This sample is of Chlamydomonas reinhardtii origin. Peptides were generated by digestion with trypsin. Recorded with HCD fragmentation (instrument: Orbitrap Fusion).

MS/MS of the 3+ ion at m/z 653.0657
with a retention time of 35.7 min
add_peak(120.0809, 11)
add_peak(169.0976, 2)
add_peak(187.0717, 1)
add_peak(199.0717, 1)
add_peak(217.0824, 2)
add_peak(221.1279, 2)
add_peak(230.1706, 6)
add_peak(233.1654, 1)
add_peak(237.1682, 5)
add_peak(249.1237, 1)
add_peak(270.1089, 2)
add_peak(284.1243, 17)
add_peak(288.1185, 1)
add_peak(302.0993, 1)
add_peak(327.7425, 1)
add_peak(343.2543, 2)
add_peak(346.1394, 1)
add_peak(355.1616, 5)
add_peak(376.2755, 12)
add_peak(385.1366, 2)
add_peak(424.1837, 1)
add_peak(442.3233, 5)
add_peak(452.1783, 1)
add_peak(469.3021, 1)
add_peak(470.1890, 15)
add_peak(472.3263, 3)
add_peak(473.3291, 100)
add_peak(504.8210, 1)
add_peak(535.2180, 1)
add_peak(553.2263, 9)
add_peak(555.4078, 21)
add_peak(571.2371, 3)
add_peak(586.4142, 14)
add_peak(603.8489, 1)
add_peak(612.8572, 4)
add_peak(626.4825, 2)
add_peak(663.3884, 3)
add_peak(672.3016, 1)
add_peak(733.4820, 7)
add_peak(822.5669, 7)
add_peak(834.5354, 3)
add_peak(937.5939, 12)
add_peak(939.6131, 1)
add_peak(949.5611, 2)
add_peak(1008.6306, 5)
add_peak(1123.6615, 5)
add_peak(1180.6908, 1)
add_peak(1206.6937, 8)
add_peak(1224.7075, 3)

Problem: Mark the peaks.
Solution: 376.2755 -> y1 | 473.3291 -> y2 | 237.1682 -> y2^2 | 586.4142 -> y3 | 733.4820 -> y4 | 834.5354 -> y5 | 949.5611 -> y6 | 343.2543 -> b1 | 442.3233 -> b2 | 555.4078 -> b3 | 822.5669 -> b6 | 937.5939 -> b7 | 1008.6306 -> b8 | 1123.6615 -> b9 | 1224.7075 -> b10 | 1206.6937 -> b10-H2O | 169.0976 -> int PA | 187.0717 -> int AD | 199.0717 -> int DT-H2O | 217.0824 -> int DT | 221.1279 -> int TF-CO | 249.1237 -> int TF | 270.1089 -> int ADT-H2O | 284.1243 -> int PAD | 288.1185 -> int ADT | 302.0993 -> int DAD | 355.1616 -> int PADA | 470.1890 -> int PADAD | 571.2371 -> int PADADT | 120.0809 -> F immonium | 230.1706 -> whole tag

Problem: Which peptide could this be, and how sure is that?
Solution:
- (tmt)-LVLVPADADTFLPK(tmt) | 0.99

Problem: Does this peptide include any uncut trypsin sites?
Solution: Missed cleavages: none.